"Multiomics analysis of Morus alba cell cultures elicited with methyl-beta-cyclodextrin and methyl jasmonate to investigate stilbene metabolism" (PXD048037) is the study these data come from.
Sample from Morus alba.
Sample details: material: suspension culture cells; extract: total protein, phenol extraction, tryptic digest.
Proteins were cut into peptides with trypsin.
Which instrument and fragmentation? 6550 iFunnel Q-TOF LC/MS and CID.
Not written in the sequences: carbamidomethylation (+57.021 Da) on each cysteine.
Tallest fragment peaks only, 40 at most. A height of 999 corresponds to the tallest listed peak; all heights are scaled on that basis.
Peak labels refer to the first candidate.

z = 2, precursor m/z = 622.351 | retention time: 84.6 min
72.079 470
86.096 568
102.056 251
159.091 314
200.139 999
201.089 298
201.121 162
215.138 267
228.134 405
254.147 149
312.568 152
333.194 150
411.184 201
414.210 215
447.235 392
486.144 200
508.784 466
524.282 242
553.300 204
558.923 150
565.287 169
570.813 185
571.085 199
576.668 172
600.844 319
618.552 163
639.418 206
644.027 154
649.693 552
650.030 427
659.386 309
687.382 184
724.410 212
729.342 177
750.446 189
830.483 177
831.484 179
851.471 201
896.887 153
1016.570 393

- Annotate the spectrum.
  72.08 → immonium V
86.10 → immonium L/I
159.09 → immonium W
200.14 → a2+
228.13 → b2+
333.19 → y2+
414.21 → b3+
447.24 → y3+
508.78 → y7++
659.39 → y5+
830.48 → y6+
831.48 → y6+ isotope
1016.57 → y7+

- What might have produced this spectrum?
  * NIWK[Carbamyl]VINWK | good, 90%

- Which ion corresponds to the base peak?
  Ion a2+ is the peak at m/z 200.139: the first 2 residues (NI), charge 1+, minus CO.

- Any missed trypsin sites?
  None.